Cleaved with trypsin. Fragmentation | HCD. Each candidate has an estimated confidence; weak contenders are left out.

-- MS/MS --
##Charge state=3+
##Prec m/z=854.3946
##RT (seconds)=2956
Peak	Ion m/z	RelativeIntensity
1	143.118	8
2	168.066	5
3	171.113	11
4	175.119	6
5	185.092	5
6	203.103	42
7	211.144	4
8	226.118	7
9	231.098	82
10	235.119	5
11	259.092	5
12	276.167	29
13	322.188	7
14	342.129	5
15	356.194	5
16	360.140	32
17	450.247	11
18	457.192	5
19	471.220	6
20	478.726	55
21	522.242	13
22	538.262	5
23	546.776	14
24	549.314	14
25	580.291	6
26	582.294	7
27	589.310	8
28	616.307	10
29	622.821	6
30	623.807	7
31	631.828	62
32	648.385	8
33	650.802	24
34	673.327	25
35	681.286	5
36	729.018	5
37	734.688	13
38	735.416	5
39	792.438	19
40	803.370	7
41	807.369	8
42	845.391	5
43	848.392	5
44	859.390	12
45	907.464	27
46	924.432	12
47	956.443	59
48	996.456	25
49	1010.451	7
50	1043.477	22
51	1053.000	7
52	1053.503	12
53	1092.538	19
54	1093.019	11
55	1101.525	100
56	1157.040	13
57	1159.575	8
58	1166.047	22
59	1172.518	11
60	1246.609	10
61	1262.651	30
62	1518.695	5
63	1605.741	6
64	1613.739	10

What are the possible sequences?
1) TEEPLGSPHPSGTVESPGEGPQDTR [confident, 99%]

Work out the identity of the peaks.
y1 175.12, y2 276.17, y5 616.31, y6 673.33, y8 859.39, y9 956.44, y9++ 478.73, y10 1043.48, y10++ 522.24, y11 1172.52, y16 1613.74, y16++ 807.37, y18++ 924.43, y20++ 996.46, y21++ 1053.00, y22++ 1101.53, y22+++ 734.69, y23++ 1166.05, b2 231.10, b3 360.14, b4 457.19, b15 1518.70, b16 1605.74, b16++ 803.37, y22-NH3++ 1093.02, y23-H2O++ 1157.04, b3-H2O 342.13, a2 203.10, precursor-H2O+++ 848.39, LG-CO internal 143.12, LG internal 171.11, SP internal 185.09, PL internal 211.14, PQ internal 226.12, PH internal 235.12, EE internal 259.09, PLGSPH internal 589.31, y21++ M+1 1053.50